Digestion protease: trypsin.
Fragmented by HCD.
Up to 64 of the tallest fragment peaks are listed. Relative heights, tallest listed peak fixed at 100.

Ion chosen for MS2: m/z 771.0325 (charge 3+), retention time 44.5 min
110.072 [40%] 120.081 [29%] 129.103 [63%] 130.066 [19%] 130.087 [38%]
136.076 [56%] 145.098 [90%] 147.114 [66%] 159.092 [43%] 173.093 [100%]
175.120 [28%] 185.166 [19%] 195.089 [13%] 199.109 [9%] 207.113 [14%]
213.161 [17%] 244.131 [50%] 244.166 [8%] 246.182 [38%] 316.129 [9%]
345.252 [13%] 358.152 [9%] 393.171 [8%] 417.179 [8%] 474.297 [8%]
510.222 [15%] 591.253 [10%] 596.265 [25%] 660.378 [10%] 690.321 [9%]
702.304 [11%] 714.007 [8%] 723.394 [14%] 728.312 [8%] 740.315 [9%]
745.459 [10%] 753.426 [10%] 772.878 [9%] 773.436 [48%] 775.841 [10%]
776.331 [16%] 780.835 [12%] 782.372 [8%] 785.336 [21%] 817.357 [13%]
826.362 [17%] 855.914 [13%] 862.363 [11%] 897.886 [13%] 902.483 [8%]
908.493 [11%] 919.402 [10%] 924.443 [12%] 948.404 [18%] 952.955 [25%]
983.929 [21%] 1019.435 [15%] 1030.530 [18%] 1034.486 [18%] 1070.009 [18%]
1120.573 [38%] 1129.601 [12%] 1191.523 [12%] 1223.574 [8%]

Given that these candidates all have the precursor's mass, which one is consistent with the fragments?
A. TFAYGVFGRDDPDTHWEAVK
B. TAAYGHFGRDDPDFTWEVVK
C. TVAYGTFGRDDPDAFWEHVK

Best fit: B
Ion types: b and y; matched: 2 for A, 22 for B and 2 for C.

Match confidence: 0.99
Marked peaks: 147.114 y1; 246.182 y2; 345.252 y3; 474.297 y4; 660.378 y5; 908.493 y7; 1120.573 y9; 782.372 y13++; 855.914 y14++; 924.443 y15++; 952.955 y16++; 1034.486 y17++; 1070.009 y18++; 173.093 b2; 244.131 b3; 1191.523 b11; 596.265 b11++; 702.304 b13++; 775.841 b14++; 826.362 b15++; 919.402 b16++; 983.929 b17++; 129.103 y1-H2O; 130.087 y1-NH3; 817.357 b15-H2O++; 145.098 a2; 195.089 int GH; 316.129 int WE; 358.152 int YGH; 417.179 int TWE; 776.331 int PDFTWE; 110.072 immonium H; 120.081 immonium F; 136.076 immonium Y; 159.092 immonium W